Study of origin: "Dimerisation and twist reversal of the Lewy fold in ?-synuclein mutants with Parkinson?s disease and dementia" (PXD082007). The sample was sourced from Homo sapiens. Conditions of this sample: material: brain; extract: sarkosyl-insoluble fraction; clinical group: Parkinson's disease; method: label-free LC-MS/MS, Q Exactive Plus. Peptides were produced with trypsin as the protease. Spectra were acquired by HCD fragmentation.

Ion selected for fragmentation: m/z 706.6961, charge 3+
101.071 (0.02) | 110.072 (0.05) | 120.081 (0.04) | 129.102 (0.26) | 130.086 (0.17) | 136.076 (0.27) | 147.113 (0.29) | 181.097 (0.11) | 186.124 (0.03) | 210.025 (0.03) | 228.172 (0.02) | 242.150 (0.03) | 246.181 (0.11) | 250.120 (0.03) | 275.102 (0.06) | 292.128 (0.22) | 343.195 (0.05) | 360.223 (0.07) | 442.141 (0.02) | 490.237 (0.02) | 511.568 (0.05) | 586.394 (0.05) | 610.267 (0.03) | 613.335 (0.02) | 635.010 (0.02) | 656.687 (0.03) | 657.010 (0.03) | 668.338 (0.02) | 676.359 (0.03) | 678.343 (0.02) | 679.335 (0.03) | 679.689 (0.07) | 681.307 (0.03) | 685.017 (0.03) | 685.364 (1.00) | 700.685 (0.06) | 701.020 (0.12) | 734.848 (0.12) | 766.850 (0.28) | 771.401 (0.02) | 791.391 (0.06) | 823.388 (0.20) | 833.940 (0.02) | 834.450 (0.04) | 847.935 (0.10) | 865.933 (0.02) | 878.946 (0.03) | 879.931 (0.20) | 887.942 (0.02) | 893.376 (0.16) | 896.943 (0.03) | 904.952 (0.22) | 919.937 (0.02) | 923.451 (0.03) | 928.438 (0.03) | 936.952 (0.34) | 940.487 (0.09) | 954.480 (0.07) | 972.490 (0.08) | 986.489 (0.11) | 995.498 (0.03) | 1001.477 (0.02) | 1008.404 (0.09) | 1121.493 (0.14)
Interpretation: SEM(ox)ARHLREYQDLLNVK (high)
Modified residues: oxidation on M3
Formula: C90H148N28O29S
Precursor error: -1.1 ppm
Share of listed intensity explained: 60%
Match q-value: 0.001
Order taken from the database: S1-D12
Identified fragments: imm Q 101.071; imm H 110.072; y1-H2O 129.102; y1-NH3 130.086; imm Y 136.076; y1 147.113; y2-H2O 228.172; y2 246.181; y3-NH3 343.195; y3 360.223; y5 586.394; prec-CH4SO+++ 685.364; prec-H2O+++ 700.685; prec-NH3+++ 701.020; b12++ 766.850; b13++ 823.388; b14++ 879.931; b15-NH3++ 928.438; b15++ 936.952; b16++ 986.489